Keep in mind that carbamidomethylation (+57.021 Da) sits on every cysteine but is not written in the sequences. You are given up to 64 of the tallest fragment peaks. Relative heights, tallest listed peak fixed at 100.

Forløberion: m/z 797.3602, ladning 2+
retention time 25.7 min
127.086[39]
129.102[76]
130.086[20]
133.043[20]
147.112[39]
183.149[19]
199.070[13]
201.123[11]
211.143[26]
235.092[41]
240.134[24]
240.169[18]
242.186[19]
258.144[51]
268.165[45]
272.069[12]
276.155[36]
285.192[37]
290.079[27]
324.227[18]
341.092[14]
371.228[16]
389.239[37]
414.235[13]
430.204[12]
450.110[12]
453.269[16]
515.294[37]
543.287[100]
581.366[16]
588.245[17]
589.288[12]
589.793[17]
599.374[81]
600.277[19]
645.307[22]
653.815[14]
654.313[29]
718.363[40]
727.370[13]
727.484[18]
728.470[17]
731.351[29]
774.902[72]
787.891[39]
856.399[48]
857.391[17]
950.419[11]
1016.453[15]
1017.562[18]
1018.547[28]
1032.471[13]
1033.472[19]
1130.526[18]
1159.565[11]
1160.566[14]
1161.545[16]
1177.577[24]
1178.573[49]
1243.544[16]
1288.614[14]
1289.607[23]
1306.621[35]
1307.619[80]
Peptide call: RSEGLPSECR[+0.9840]SVTD
Reliability: 25%
Labelled peaks: 133.043 imm(C(cam)) | 235.092 y2+ | 430.204 b4+ | 515.294 a5+ | 543.287 b5+ | 727.370 b7+ | 1016.453 b9+ | 1243.544 b11-NH3+

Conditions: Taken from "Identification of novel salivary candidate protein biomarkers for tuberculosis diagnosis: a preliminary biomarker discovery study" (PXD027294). Biological source: Homo sapiens. Sample conditions: material: saliva. Digestion: trypsin. Note that the data were acquired on Q Exactive with HCD fragmentation.